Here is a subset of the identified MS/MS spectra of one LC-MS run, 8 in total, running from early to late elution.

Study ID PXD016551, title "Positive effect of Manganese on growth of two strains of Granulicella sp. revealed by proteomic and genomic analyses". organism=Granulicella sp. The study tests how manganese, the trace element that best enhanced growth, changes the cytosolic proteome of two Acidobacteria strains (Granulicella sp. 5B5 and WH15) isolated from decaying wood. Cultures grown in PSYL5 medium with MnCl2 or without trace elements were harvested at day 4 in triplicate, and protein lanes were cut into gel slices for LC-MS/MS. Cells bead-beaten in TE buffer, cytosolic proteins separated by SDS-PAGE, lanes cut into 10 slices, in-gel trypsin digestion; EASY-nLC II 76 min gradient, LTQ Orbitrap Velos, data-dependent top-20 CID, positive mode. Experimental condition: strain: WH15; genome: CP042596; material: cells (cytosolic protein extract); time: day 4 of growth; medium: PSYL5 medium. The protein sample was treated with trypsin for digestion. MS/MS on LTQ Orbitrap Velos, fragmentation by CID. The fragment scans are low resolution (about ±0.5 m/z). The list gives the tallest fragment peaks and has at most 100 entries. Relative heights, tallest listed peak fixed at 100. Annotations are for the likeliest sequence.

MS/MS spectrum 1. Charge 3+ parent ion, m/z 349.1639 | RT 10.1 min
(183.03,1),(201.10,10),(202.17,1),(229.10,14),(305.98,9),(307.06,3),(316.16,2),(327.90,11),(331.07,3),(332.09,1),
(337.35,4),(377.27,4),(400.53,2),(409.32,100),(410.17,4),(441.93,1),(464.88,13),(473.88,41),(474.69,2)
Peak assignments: 409.32 is y7^2+, 473.88 is y8^2+, 229.10 is b2, 464.88 is y8-H2O^2+, 201.10 is a2
Interpretation: VEDAM(ox)HATR, probability 90%
Elemental formula: C41H68N14O16S | Error: +3.8 ppm | Matched intensity: 79% | Residues whose order the peaks leave open: D3-R9

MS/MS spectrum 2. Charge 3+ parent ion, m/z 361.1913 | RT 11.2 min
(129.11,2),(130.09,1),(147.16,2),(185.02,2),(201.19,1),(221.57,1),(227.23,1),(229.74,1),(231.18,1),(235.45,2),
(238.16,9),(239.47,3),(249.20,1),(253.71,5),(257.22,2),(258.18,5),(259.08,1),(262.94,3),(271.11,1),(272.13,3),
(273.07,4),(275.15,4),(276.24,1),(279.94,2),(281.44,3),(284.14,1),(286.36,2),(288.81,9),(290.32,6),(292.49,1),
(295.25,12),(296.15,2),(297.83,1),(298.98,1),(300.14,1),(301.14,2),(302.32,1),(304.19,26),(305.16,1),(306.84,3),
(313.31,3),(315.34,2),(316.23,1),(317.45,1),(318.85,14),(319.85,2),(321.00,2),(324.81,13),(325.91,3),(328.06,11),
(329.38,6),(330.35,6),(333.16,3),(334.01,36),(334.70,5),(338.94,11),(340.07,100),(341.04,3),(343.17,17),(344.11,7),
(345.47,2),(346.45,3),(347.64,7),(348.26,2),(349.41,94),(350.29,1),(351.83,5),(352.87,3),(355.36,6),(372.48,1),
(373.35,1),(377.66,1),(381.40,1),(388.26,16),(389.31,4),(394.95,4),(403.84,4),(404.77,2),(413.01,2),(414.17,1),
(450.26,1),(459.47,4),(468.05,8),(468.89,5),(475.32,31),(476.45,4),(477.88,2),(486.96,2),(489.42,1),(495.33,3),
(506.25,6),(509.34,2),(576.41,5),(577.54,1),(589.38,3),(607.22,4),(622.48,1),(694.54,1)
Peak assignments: 275.15 is y2, 388.26 is y3, 475.32 is y4, 238.16 is y4^2+, 576.41 is y5, 288.81 is y5^2+, 468.05 is y8^2+, 506.25 is b4, 607.22 is b5, 304.19 is b5^2+, 295.25 is b5-H2O^2+, 338.94 is b6-H2O^2+, 349.41 is a3, 389.31 is y3 iso1, 476.45 is y4 iso1, 577.54 is y5 iso1
Interpretation: M(ox)KTETSLQK, probability 99%
Elemental formula: C44H80N12O17S | Error: +3.3 ppm | Matched intensity: 39% | Residues whose order the peaks leave open: K2-E4, Q8-K9

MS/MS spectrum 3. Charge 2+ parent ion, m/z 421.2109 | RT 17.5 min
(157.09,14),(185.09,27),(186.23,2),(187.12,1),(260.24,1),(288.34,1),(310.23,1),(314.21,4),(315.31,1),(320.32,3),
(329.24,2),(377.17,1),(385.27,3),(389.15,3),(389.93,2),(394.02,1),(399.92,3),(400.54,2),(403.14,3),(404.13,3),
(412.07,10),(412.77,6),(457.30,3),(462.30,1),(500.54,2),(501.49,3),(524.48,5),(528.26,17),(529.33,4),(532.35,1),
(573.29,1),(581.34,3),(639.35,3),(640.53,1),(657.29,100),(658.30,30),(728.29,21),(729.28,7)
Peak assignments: 310.23 is y2, 457.30 is y3, 528.26 is y4, 657.29 is y5, 728.29 is y6, 185.09 is b2, 314.21 is b3, 385.27 is b4, 639.35 is y5-H2O, 157.09 is a2, 412.07 is precursor-H2O^2+, 529.33 is y4 iso1, 640.53 is y5-H2O iso1, 658.30 is y5 iso1, 729.28 is y6 iso1
Interpretation: LAEAM(ox)YK, probability 99%
Elemental formula: C37H60N8O12S | Error: +2.5 ppm | Matched intensity: 83% | Protein match: Chaperone protein DnaK (dnaK, A0A4Q0T1G3) | Residues whose order the peaks leave open: Y6-K7

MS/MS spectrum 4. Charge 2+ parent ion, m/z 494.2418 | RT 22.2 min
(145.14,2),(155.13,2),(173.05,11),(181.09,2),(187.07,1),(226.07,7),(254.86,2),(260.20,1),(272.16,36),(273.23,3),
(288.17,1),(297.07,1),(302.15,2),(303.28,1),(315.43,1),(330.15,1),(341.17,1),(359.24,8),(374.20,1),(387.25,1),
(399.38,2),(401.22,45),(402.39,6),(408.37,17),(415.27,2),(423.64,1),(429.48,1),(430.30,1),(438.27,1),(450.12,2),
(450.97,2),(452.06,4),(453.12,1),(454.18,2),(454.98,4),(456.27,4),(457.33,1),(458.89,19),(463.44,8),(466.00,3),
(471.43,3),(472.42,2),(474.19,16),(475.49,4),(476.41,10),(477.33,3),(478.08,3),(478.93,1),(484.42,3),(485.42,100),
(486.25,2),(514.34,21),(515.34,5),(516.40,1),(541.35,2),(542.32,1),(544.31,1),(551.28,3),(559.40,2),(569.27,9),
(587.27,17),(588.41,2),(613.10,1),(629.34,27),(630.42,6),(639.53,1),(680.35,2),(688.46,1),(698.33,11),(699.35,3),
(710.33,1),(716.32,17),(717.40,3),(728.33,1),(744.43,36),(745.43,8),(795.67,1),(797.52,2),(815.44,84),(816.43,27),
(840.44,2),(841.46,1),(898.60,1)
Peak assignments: 272.16 is y2, 401.22 is y3, 514.34 is y4, 629.34 is y5, 744.43 is y6, 815.44 is y7, 408.37 is y7^2+, 458.89 is y8^2+, 173.05 is b2, 359.24 is b4, 474.19 is b5, 587.27 is b6, 716.32 is b7, 226.07 is b3-H2O, 456.27 is b5-H2O, 569.27 is b6-H2O, 698.33 is b7-H2O, 145.14 is a2, 485.42 is precursor-H2O^2+, 402.39 is y3 iso1, 457.33 is b5-H2O iso1, 515.34 is y4 iso1, 588.41 is b6 iso1, 630.42 is y5 iso1, 699.35 is b7-H2O iso1, 717.40 is b7 iso1, 745.43 is y6 iso1, 816.43 is y7 iso1
Interpretation: ATADDIEPR, probability 99%
Elemental formula: C40H66N12O17 | Error: +2.2 ppm | Matched intensity: 83% | Protein match: Carbamoyl phosphate synthase large chain (carB, A0A7W7ZDL1) | Residues whose order the peaks leave open: P8-R9

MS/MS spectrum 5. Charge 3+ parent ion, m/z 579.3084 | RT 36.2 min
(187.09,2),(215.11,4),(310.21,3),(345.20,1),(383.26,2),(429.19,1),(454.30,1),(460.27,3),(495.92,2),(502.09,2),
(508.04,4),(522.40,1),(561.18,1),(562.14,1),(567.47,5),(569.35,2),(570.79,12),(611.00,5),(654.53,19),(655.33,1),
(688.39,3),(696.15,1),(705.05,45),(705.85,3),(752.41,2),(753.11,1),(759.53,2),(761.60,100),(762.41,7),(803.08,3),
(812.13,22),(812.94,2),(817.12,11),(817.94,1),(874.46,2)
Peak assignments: 567.47 is y10^2+, 611.00 is y11^2+, 654.53 is y12^2+, 705.05 is y13^2+, 761.60 is y14^2+, 508.04 is y14^3+, 812.13 is y15^2+, 215.11 is b2, 752.41 is y14-H2O^2+, 803.08 is y15-H2O^2+, 310.21 is b3-H2O
Interpretation: ITITSSSGLSKEEVER, probability 90%
Elemental formula: C72H126N20O29 | Error: +2.0 ppm | Matched intensity: 77% | Protein match: Chaperone protein DnaK (dnaK, A0A4Q0T1G3) | Residues whose order the peaks leave open: S7-R16

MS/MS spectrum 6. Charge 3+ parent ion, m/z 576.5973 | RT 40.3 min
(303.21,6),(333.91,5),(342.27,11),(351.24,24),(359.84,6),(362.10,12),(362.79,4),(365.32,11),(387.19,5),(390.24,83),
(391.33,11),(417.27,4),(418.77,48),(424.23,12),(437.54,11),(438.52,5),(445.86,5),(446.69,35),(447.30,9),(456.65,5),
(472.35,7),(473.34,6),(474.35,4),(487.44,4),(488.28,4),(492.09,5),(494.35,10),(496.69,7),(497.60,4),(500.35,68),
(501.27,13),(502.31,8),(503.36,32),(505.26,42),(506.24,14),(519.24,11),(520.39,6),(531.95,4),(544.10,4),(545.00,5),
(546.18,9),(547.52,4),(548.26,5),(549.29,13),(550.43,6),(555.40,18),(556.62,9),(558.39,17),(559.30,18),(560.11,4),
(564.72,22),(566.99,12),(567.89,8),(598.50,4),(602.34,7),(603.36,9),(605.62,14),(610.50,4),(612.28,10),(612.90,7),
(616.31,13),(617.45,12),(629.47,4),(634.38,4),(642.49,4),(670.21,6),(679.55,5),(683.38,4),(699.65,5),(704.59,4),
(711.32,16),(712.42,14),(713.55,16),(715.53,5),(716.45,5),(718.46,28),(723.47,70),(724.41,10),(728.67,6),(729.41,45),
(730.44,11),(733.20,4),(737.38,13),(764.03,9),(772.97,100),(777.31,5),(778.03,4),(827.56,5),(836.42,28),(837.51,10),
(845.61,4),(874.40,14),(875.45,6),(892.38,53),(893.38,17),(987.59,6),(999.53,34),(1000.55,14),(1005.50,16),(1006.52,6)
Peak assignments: 303.21 is y3, 390.24 is y4, 505.26 is y5, 723.47 is y7, 836.42 is y8, 418.77 is y8^2+, 999.53 is y9, 500.35 is y9^2+, 605.62 is y11^2+, 519.24 is b5, 616.31 is b6, 729.41 is b7, 892.38 is b8, 446.69 is b8^2+, 1005.50 is b9, 503.36 is b9^2+, 612.28 is b11^2+, 713.55 is b13^2+, 488.28 is y5-NH3, 559.30 is y6-NH3, 387.19 is b4-H2O, 711.32 is b7-H2O, 874.40 is b8-H2O, 494.35 is b9-H2O^2+, 603.36 is b11-H2O^2+, 391.33 is y4 iso1, 506.24 is y5 iso1, 560.11 is y6-NH3 iso1, 724.41 is y7 iso1, 730.44 is b7 iso1, 837.51 is y8 iso1, 875.45 is b8-H2O iso1, 893.38 is b8 iso1, 1000.55 is y9 iso1, 1006.52 is b9 iso1
Interpretation: EGAM(ox)NPIYIM(ox)ADSGAR, probability 99%
Elemental formula: C71H114N20O26S2 | Error: +2.7 ppm | Matched intensity: 57% | Residues whose order the peaks leave open: E1-N5, M10-A11, G14-R16

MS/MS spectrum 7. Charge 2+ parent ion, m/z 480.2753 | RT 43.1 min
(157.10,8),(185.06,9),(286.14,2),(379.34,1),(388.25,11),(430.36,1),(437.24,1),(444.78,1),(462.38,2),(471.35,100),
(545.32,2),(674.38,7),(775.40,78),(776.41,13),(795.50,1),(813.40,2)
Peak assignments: 545.32 is y5, 674.38 is y6, 775.40 is y7, 388.25 is y7^2+, 185.06 is b2, 286.14 is b3, 813.40 is b8, 795.50 is b8-H2O, 157.10 is a2, 471.35 is precursor-H2O^2+, 776.41 is y7 iso1
Interpretation: AITEDLGIK, probability 99%
Elemental formula: C42H74N10O15 | Error: +2.6 ppm | Matched intensity: 97% | Residues whose order the peaks leave open: A1-I2, D5-I8

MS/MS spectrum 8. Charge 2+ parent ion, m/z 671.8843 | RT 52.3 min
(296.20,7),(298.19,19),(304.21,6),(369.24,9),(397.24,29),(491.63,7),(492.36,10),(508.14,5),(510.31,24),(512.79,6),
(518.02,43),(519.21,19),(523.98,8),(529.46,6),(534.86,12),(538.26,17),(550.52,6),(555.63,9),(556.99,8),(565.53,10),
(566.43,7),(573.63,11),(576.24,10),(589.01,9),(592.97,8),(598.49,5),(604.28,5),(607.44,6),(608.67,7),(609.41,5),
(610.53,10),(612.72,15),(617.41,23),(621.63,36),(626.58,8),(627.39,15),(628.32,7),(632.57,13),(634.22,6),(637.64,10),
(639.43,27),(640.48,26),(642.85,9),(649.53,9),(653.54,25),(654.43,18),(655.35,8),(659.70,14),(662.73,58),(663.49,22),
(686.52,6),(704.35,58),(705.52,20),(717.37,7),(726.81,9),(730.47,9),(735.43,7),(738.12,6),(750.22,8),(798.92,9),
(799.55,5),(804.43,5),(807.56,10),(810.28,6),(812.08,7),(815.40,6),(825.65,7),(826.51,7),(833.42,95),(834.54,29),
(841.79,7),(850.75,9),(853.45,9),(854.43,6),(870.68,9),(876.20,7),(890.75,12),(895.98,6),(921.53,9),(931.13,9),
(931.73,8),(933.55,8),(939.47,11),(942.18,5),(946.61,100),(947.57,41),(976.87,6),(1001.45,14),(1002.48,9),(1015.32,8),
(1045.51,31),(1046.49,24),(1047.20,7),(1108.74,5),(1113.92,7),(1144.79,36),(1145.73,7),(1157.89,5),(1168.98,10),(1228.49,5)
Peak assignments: 304.21 is y2, 518.02 is y4, 617.41 is y5, 704.35 is y6, 833.42 is y7, 946.61 is y8, 1045.51 is y9, 1144.79 is y10, 621.63 is y11^2+, 298.19 is b3, 397.24 is b4, 510.31 is b5, 639.43 is b6, 825.65 is b8, 686.52 is y6-H2O, 815.40 is y7-H2O, 492.36 is b5-H2O, 807.56 is b8-H2O, 369.24 is a4, 662.73 is precursor-H2O^2+, 519.21 is y4 iso1, 705.52 is y6 iso1, 834.54 is y7 iso1, 947.57 is y8 iso1, 1046.49 is y9 iso1, 1145.73 is y10 iso1
Interpretation: TPVVLESVTIER, probability 99%
Elemental formula: C59H103N15O20 | Error: +2.7 ppm | Matched intensity: 54% | Protein match: Peptidyl-prolyl cis-trans isomerase (GRAN_3219, A0A4Q0T0U3) | Residues whose order the peaks leave open: T9-I10, E11-R12